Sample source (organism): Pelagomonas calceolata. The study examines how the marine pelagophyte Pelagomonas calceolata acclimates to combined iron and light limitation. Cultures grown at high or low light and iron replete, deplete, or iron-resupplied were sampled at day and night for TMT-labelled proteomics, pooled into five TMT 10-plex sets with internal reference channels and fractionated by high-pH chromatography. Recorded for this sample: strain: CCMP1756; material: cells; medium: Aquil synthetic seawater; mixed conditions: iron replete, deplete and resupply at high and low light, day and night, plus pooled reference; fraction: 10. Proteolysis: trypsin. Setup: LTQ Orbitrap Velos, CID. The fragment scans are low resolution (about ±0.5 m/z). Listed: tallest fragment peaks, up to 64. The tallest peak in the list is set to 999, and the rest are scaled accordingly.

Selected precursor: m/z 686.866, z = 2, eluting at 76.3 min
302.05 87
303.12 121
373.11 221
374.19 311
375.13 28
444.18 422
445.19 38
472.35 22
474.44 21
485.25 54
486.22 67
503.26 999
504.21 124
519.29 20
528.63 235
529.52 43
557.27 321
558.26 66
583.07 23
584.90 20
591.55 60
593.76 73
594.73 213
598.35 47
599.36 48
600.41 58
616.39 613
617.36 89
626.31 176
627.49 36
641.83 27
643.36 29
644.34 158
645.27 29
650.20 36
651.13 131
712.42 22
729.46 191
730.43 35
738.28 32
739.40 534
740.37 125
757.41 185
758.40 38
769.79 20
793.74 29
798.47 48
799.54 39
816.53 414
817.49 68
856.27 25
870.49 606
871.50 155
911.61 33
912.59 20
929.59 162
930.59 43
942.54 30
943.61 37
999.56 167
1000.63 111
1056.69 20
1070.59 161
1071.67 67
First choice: [+42.0106]-MQAALSLLEAQR (secure)
Mods: acetylation on the N-terminus
Chemical formula: C58H101N17O19S
Monoisotopic mass: 1371.7180 Da
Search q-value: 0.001
Source protein: Bromo domain-containing protein (PECAL_6P09830, A0A8J2X769)
Position in protein: 1-12
Protein's organism: Pelagomonas calceolata
Order not shown by the fragments: Q11-R12
Matched peaks:
302.05 87 b2
303.12 121 y2
373.11 221 b3
374.19 311 y3
375.13 28 y3+i
444.18 422 b4
445.19 38 b4+i
472.35 22 none
474.44 21 none
485.25 54 y4-H2O
486.22 67 y4-NH3
503.26 999 y4
504.21 124 y4+i
519.29 20 none
528.63 235 none
529.52 43 none
557.27 321 b5
558.26 66 b5+i
583.07 23 none
584.90 20 none
591.55 60 none
593.76 73 none
594.73 213 none
598.35 47 y5-H2O
599.36 48 y5-NH3
600.41 58 y11²⁺
616.39 613 y5
617.36 89 y5+i
626.31 176 b6-H2O
627.49 36 b6-H2O+i
641.83 27 none
643.36 29 none
644.34 158 b6
645.27 29 b6+i
650.20 36 none
651.13 131 none
712.42 22 y6-NH3
729.46 191 y6
730.43 35 y6+i
738.28 32 none
739.40 534 b7-H2O
740.37 125 none
757.41 185 b7
758.40 38 b7+i
769.79 20 none
793.74 29 none
798.47 48 y7-H2O
799.54 39 none
816.53 414 y7
817.49 68 y7+i
856.27 25 none
870.49 606 b8
871.50 155 b8+i
911.61 33 y8-H2O
912.59 20 none
929.59 162 y8
930.59 43 y8+i
942.54 30 none
943.61 37 none
999.56 167 b9
1000.63 111 y9
1056.69 20 none
1070.59 161 b10
1071.67 67 none